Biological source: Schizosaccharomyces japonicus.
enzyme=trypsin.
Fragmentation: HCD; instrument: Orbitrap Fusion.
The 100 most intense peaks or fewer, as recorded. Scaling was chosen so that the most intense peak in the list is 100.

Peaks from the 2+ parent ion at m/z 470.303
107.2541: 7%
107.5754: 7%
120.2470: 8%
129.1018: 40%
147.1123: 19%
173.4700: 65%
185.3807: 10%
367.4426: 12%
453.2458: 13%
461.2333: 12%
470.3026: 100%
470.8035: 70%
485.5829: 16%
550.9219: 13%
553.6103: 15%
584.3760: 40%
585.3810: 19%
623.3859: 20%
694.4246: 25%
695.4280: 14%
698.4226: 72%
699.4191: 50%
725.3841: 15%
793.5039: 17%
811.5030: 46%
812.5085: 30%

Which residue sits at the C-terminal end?
K (lysine).

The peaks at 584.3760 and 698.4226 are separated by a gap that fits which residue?
A difference of 114.0466 is observed; it matches asparagine (N), residue mass 114.0429.

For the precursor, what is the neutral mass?
Mass (neutral) 938.591 Da, computed as (m/z − 1.00728) × 2.

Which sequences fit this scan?
KINPAVAVK
How sure: 0.99
Not ruled out: none close

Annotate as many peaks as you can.
* 147.11 = y1
* 584.38 = y6
* 698.42 = y7
* 811.50 = y8
* 623.39 = b6
* 694.42 = b7
* 129.10 = y1-18
* 470.30 = precursor(2+)
* 470.80 = precursor(2+) M+1
* 585.38 = y6 M+1
* 695.43 = b7 M+1
* 812.51 = y8 M+1

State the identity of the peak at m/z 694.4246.
mz=694.4246; ion=b7; description=the first 7 residues (KINPAVA), charge 1+

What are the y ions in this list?
y1, y6, y7 and y8.

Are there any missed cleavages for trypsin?
The number of missed sites is 1: after K1.